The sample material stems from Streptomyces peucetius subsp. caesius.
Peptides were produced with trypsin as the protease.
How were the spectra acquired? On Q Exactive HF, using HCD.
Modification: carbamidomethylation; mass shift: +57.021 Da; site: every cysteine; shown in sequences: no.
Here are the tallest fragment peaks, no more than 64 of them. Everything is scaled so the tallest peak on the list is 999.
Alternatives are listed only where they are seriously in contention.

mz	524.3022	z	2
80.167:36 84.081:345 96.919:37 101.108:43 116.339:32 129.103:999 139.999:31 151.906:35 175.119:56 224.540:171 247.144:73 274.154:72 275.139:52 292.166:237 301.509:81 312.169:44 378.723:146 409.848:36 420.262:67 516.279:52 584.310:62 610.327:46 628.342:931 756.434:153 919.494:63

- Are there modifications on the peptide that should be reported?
  No modification to report.

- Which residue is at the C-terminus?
  The residue is arginine (R).

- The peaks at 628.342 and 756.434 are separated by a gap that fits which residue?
  A gap of 128.092 fits lysine (K), residue mass 128.095.

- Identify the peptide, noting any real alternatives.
  KYKPTTPGR
P(correct): 99%
Runners-up: none

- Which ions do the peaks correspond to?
  628.342 -> y6 | 84.081 -> imm K-17 | 292.166 -> b2 | 756.434 -> y7 | 378.723 -> y7^2 | 274.154 -> b2-18 | 420.262 -> b3 | 919.494 -> y8 | 175.119 -> y1 | 275.139 -> b2-17 | 610.327 -> y6-18 | 312.169 -> y3-17 | 101.108 -> a1

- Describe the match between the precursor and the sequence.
  That is an error of +2.4 ppm, since the calculated m/z is 524.3009.

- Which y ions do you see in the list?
  y1, y6, y7 and y8.

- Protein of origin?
  Large ribosomal subunit protein uL2 (rplB, A0ABY6IB14), residues 5 to 13.